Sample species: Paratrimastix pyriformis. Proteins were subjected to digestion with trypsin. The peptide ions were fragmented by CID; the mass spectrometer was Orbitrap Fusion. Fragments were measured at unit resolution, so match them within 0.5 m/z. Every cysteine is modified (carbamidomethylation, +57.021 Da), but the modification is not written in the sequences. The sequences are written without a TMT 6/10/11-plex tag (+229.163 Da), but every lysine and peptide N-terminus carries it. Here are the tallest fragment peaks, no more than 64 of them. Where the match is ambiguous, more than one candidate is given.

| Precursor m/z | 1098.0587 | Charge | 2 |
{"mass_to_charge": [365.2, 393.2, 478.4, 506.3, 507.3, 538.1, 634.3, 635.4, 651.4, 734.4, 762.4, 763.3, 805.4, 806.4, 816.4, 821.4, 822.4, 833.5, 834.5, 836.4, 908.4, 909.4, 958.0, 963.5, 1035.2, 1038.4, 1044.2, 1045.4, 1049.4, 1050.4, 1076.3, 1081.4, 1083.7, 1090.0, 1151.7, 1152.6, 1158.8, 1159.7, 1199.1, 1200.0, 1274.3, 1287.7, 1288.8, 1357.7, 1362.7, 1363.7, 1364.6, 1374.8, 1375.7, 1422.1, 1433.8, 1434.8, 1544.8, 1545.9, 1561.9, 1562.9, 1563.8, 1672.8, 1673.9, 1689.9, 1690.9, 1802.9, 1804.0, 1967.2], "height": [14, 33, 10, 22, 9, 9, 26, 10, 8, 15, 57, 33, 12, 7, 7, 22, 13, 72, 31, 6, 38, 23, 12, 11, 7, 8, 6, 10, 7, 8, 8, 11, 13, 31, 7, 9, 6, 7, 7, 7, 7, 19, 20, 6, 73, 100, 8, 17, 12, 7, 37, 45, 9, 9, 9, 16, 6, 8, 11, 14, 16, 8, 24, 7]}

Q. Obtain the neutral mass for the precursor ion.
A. The value is 2194.103 Da, the product of (m/z − 1.00728) and 2.

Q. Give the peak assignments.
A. {"538.1": "y4+", "821.4": "y6+", "908.4": "y7+", "1151.7": "y9+", "1362.7": "y11+", "1433.8": "y12+", "1561.9": "y13+", "1689.9": "y14+", "1802.9": "y15+", "393.2": "b1+", "506.3": "b2+", "634.3": "b3+", "762.4": "b4+", "833.5": "b5+", "1287.7": "b9+", "1374.8": "b10+", "1672.8": "y14-NH3+", "836.4": "y14-H2O++", "816.4": "b5-NH3+", "1357.7": "b10-NH3+", "365.2": "a1+", "478.4": "a2+", "734.4": "a4+", "1090.0": "precursor-NH3++", "507.3": "b2+ isotope", "635.4": "b3+ isotope", "763.3": "b4+ isotope", "822.4": "y6+ isotope", "834.5": "b5+ isotope", "909.4": "y7+ isotope", "1375.7": "b10+ isotope", "1690.9": "y14+ isotope"}

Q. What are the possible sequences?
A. {"YIQQAPNNESPWSYLR": 0.99}